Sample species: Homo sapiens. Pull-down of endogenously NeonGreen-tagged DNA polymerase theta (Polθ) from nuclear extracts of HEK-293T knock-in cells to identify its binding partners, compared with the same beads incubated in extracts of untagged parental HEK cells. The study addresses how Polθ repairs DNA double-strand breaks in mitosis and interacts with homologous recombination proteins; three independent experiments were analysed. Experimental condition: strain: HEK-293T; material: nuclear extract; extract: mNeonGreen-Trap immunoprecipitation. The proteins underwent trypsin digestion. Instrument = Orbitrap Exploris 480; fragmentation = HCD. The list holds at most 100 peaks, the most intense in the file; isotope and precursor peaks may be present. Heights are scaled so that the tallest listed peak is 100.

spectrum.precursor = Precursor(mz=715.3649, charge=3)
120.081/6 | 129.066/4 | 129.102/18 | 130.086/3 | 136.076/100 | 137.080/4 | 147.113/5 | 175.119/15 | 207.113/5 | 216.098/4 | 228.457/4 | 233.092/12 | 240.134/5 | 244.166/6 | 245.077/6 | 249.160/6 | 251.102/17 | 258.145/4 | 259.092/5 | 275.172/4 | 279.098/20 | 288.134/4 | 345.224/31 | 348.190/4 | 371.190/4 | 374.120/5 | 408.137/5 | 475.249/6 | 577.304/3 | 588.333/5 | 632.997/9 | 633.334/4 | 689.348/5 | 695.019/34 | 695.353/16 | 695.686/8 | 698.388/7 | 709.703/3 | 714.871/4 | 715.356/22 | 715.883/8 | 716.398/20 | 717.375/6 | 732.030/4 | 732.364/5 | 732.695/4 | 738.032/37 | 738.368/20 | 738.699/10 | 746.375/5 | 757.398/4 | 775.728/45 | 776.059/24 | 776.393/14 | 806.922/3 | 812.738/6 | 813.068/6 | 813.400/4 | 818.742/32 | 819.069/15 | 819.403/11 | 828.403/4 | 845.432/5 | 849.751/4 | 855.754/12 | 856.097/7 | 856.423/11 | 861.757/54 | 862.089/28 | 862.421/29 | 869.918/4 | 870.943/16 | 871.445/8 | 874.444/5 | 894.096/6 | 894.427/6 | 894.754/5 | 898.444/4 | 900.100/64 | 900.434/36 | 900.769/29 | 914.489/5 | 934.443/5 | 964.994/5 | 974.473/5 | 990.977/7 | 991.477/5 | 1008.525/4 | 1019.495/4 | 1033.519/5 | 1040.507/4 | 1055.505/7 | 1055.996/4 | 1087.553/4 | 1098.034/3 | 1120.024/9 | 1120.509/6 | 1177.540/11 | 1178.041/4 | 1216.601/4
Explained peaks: 147.113 y(1) +K, 275.172 y(2) +Q, 475.249 y(4) +AE, 588.333 y(5) +L, 717.375 y(6) +E, 845.432 y(7) +Q, 974.473 y(8) +E, 1087.553 y(9) +L, 1216.601 y(10) +E, 964.994 y(16)²⁺, 1008.525 y(17)²⁺ +S, 216.098 b(2) +QS, 870.943 b(15)²⁺, 129.102 y(1)-H2O, 130.086 y(1)-NH3, 258.145 y(2)-NH3, 828.403 y(7)-NH3, 1040.507 b(9)-NH3, 577.304 b(10)-NH3²⁺, 990.977 b(17)-NH3²⁺, 871.445 b(15)²⁺ 13C, 991.477 b(17)-NH3²⁺ 13C
Possible peptides:
1. QSSLQQQKELEQELAEQK: 0.90
Modified residues: none
Theoretical neutral mass: 2143.0757 Da
Bonds covered: 12 of 17
Neutral mass: 2143.073 Da
Order not fixed by the main ion series: S3-K8